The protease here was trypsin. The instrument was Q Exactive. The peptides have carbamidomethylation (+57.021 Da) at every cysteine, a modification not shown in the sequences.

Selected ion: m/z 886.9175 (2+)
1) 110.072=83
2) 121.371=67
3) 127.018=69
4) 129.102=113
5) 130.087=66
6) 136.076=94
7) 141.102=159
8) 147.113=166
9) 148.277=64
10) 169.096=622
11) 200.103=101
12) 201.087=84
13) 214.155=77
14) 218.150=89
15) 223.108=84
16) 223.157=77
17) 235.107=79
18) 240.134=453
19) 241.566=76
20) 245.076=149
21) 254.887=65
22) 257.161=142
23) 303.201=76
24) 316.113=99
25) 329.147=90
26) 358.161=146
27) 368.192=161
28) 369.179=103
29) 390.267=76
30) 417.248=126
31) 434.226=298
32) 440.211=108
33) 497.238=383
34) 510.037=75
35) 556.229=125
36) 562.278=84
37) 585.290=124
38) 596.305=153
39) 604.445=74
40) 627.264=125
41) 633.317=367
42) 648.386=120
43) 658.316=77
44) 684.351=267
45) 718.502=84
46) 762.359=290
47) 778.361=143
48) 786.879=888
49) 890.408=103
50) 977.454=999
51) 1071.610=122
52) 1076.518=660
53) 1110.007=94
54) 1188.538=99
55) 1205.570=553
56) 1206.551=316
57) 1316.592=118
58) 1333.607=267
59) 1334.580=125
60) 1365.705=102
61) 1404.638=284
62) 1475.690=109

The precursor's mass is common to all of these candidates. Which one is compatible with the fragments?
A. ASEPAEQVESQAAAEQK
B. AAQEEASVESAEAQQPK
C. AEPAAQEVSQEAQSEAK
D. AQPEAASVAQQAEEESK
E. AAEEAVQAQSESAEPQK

Candidate C: AEPAAQEVSQEAQSEAK.

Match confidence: confident, 99%
Marked peaks:
147.11: y1 +K
218.15: y2 +A
434.23: y4 +SE
562.28: y5 +Q
633.32: y6 +A
762.36: y7 +E
890.41: y8 +Q
977.45: y9 +S
1076.52: y10 +V
1205.57: y11 +E
1333.61: y12 +Q
1404.64: y13 +A
1475.69: y14 +A
786.88: y15 2+ +P
201.09: b2 +AE
369.18: b4 +PA
440.21: b5 +A
129.10: y1-H2O
130.09: y1-NH3
1188.54: y11-NH3
1316.59: y12-NH3
658.32: y12-H2O 2+
778.36: b8-H2O
141.10: internal PA-CO
169.10: internal PA
200.10: internal AQ
240.13: internal PAA
329.15: internal AQE
368.19: internal PAAQ
596.31: internal PAAQEV